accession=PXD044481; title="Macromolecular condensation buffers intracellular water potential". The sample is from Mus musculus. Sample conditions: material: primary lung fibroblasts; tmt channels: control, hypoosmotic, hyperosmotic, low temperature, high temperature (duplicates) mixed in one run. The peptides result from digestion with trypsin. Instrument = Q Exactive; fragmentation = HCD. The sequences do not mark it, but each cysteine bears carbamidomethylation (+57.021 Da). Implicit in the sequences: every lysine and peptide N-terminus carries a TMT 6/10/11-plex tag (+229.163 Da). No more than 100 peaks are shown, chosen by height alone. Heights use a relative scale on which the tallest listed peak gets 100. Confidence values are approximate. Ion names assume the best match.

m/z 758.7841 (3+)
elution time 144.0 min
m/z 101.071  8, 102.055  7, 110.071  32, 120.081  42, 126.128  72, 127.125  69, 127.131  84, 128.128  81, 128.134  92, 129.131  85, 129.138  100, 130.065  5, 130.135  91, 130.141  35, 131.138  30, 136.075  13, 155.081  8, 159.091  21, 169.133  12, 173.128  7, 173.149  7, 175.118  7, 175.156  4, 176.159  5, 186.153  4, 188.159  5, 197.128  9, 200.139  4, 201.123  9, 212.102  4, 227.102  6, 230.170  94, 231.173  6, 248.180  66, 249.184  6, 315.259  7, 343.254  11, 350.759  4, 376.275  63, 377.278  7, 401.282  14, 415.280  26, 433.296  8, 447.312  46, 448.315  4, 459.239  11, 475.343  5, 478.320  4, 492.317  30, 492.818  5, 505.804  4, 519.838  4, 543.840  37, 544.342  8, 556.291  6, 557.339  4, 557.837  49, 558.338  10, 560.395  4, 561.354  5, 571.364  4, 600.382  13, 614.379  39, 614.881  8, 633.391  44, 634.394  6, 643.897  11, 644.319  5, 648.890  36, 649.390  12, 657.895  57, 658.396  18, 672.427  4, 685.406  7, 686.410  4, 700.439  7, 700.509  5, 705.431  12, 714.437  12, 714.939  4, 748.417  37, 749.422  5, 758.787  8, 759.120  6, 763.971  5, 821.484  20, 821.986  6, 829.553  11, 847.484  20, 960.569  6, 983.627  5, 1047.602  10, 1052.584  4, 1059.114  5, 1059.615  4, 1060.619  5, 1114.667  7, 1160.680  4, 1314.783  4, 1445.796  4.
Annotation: tag reporter at 129.14; intact tag at 230.17; tag reporter at 128.13; tag reporter at 130.14; tag reporter at 129.13; tag reporter at 127.13; tag reporter at 128.13; tag reporter at 126.13; tag reporter at 127.13; y1 at 376.28; b8 2+ at 657.90; b6 2+ at 557.84; y2 at 447.31; y3 at 633.39; b7 2+ at 614.38; y4 at 748.42; b8-H2O 2+ at 648.89; tag reporter at 130.14; tag reporter at 131.14; b5 2+ at 492.32; b3 2+ at 415.28; imm W at 159.09; y5 at 847.48; b11 2+ at 821.48; b8 2+ 13C at 658.40; b8-H2O 2+ 13C at 649.39; b9 2+ at 714.44; b9-H2O 2+ at 705.43; b1 at 343.25; b3 at 829.55; b6 2+ 13C at 558.34; y7 at 1047.60; int. LS at 201.12; prec 3+ at 758.79; b7 2+ 13C at 614.88; int. PG at 155.08; imm E at 102.06; y1 13C at 377.28; b6 at 1114.67; int. LS-CO at 173.13; a1 at 315.26; y6 at 960.57; intact tag 13C at 231.17; b11 2+ 13C at 821.99; int. EP at 227.10; prec 3+ 13C at 759.12; y3 13C at 634.39; b5 2+ 13C at 492.82; y4 13C at 749.42; b2 at 700.51; b10 2+ at 763.97; b5 at 983.63; y2 13C at 448.32; y11 at 1445.80; b2 2+ at 350.76; b9 2+ 13C at 714.94; y8 at 1160.68; b8 at 1314.78
ID: LKEPGMLSLVDWAK
Assignment confidence: 99%
Precursor error: -5.3 ppm; Explained intensity: 79%; Backbone bonds with an ion: 12 of 13; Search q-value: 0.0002; Order not shown by the fragments: P4-G5